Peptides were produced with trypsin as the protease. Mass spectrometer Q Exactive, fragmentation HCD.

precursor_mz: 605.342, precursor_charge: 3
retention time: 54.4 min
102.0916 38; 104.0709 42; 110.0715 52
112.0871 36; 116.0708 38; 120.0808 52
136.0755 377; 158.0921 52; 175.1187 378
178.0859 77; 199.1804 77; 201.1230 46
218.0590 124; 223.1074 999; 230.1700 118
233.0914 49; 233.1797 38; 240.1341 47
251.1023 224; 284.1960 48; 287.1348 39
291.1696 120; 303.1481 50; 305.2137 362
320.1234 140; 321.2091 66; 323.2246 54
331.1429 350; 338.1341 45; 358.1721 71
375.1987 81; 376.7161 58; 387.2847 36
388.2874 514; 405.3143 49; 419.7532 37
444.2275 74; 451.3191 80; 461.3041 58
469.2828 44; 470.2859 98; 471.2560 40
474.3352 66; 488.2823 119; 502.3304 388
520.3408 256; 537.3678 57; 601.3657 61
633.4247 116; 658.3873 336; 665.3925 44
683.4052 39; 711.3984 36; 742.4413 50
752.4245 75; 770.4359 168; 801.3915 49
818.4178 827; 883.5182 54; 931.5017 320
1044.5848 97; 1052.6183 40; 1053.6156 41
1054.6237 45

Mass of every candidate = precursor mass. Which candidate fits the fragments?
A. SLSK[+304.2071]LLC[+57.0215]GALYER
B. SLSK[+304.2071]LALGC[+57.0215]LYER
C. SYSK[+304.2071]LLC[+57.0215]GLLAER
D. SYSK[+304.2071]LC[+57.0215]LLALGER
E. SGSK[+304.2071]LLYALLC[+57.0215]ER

Answer C: SYSK[+304.2071]LLC[+57.0215]GLLAER.

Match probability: 0.99
Assignments:
175.1187: y1
375.1987: y3
488.2823: y4
601.3657: y5
658.3873: y6
818.4178: y7
931.5017: y8
1044.5848: y9
251.1023: b2
338.1341: b3
770.4359: b4
883.5182: b5
158.0921: y1-NH3
287.1348: y2-NH3
358.1721: y3-NH3
471.2560: y4-NH3
801.3915: y7-NH3
233.0914: b2-H2O
320.1234: b3-H2O
752.4245: b4-H2O
376.7161: b4-H2O++
223.1074: a2
742.4413: a4
218.0590: internal C[+57.0215]G
284.1960: internal GLL
331.1429: internal LC[+57.0215]G
444.2275: internal LLC[+57.0215]G
502.3304: internal SK[+304.2071]-H2O
520.3408: internal SK[+304.2071]
633.4247: internal SK[+304.2071]L
665.3925: internal YSK[+304.2071]-H2O
683.4052: internal YSK[+304.2071]
112.0871: Imm-R-NH3
136.0755: Imm-Y
305.2137: cleaved tag